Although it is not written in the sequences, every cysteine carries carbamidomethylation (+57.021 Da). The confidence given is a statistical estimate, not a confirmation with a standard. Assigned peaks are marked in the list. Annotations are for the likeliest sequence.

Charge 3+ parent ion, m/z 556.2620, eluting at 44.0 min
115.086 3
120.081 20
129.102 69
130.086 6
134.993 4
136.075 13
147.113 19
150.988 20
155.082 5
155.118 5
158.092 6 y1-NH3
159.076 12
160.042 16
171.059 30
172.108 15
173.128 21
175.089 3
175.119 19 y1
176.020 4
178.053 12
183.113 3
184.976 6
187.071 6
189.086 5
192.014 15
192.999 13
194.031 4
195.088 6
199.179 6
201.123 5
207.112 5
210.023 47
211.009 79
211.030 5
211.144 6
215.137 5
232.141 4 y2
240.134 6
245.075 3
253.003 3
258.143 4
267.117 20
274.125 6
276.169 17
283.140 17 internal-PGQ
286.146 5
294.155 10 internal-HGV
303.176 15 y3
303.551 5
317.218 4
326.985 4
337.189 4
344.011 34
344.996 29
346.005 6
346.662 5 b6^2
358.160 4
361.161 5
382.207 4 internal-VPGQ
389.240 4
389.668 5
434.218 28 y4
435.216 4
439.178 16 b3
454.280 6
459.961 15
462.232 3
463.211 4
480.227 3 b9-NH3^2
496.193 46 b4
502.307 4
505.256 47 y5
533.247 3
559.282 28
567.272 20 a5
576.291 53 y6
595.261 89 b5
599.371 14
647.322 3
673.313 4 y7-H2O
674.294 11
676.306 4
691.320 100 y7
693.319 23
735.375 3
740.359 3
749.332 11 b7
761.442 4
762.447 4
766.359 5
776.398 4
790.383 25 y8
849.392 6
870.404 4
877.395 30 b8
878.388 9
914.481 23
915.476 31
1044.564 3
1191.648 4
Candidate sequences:
* DWHGVPGQVDAAMAGR: confident
Modified residues: none
Bonds covered: 13 of 15
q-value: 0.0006
From protein: Vitronectin (VTN, P04004)
Taxon: Homo sapiens
Measured neutral mass: 1665.764 Da
Order not shown by the fragments: D1-H3

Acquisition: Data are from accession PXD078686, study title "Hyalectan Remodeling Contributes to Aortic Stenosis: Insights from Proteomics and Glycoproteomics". The sample derives from Homo sapiens. Sample conditions: material: aortic valve leaflet; extract: 4 M guanidine hydrochloride extract (core matrisome), deglycosylated. Protease used: trypsin. Instrument: Q Exactive HF, HCD.